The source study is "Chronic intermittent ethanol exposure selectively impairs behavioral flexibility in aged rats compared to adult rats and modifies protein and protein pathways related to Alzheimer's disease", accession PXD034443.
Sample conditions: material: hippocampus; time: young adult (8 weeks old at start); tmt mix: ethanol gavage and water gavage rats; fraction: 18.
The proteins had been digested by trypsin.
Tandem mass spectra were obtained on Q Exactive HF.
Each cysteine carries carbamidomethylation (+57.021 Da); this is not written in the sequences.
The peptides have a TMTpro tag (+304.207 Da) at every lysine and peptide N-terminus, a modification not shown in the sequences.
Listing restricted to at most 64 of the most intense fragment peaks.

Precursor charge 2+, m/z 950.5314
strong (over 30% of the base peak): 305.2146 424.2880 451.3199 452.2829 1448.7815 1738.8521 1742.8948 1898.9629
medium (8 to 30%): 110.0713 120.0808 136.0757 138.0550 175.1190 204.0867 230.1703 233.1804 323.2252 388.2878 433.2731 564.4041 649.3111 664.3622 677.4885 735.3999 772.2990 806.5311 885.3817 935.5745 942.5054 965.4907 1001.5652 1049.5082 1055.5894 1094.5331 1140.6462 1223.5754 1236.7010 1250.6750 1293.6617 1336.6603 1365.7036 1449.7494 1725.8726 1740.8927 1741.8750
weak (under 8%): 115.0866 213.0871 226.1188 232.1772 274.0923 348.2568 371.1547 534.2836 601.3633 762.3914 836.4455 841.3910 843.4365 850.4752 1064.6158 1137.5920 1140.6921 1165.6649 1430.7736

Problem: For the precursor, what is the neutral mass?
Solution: Result 1899.048 Da; calc: (m/z − 1.00728) × 2.

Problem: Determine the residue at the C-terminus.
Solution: K, lysine.

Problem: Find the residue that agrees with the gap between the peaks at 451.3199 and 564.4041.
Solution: Measured gap 113.0842 versus residue mass 113.0841: a match to leucine or isoleucine (L/I).

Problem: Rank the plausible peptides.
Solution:
1. FPDATEEELLK (confidence 99%)

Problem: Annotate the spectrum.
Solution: 120.08 -> Imm-F, 213.09 -> PD internal, 305.21 -> whole tag, 424.29 -> a1, 451.32 -> y1, 452.28 -> b1, 564.40 -> y2, 664.36 -> b3, 677.49 -> y3, 735.40 -> b4, 806.53 -> y4, 836.45 -> b5, 935.57 -> y5, 965.49 -> b6, 1064.62 -> y6, 1094.53 -> b7, 1165.66 -> y7, 1223.58 -> b8, 1236.70 -> y8, 1336.66 -> b9, 1430.77 -> y10-18, 1448.78 -> y10, 1449.75 -> b10

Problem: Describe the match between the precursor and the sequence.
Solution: The theoretical value, m/z 950.5316, yields a relative error of -0.2 ppm.

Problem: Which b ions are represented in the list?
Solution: b1, b3, b4, b5, b6, b7, b8, b9 and b10.

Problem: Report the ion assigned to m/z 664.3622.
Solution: m/z 664.3622 is assigned as b3, that is, the first 3 residues (FPD), charge 1+.

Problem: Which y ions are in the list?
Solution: y1, y2, y3, y4, y5, y6, y7, y8 and y10.